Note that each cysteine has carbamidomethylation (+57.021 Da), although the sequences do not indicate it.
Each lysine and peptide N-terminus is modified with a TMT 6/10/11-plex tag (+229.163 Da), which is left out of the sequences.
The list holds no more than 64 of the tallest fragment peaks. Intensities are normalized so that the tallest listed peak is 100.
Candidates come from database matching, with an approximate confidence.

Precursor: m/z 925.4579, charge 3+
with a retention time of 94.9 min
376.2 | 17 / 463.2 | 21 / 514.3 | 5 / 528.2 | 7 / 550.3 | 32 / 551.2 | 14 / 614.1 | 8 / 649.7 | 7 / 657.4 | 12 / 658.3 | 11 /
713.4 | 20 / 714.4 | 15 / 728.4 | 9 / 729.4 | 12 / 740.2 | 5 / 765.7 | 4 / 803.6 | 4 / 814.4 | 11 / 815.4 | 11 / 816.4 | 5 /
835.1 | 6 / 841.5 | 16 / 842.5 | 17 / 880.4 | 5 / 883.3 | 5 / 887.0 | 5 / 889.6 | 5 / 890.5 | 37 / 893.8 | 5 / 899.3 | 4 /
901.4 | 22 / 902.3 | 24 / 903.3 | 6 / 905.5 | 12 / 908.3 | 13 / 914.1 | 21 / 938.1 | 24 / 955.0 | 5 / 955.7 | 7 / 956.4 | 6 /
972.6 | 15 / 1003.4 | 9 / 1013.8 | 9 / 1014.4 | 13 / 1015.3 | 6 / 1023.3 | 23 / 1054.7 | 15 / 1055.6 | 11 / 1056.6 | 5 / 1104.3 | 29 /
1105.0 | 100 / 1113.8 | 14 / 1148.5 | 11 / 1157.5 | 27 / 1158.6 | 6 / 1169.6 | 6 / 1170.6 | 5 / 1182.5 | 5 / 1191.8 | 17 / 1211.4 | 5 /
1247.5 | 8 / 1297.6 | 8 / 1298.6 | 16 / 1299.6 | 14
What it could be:
* GEQIALNVDGACADETSTYSSK (prob. 0.99)
Elemental formula: C110[13C]8H190N28[15N]2O44S
Calculated monoisotopic mass: 2773.3482 Da
Precursor mass error: +1.3 ppm
Share of listed intensity explained: 28%
Backbone bonds with an ion: 14 of 21
Protein: DNA-directed RNA polymerase III subunit RPC5 (POLR3E, Q9NVU0)
Position in protein: 74-95
Order not fixed by the main ion series: G1-I4, N7-V8, G10-A11, A13-E15
Fragment matches:
376.2	y1
463.2	y2
550.3	y3
551.2	y3 13C
657.4	b4
713.4	y4
728.4	b5
729.4	b12^2
803.6	y13^2
814.4	y5
841.5	b6
887.0	b15^2
901.4	y6
1054.7	b8
1055.6	b8 13C
1169.6	b9
1170.6	b9 13C
1297.6	b11

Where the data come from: The sample material stems from Homo sapiens. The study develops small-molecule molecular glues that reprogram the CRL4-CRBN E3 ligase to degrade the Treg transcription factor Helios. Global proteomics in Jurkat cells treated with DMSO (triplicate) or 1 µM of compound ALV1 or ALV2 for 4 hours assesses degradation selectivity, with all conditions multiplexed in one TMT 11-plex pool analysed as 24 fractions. Sample conditions: run type: fraction series; strain: Jurkat; material: cells; health: T-cell acute lymphoblastic leukemia cell line; time: 4 hours; tmt channels: vehicle (DMSO) x3, ALV1 1 µM, ALV2 1 µM; fraction: 1. Proteins were digested with trypsin. The spectra come from Orbitrap Fusion Lumos, and fragmentation was by CID. MS2 resolution: low (0.5 m/z tolerance).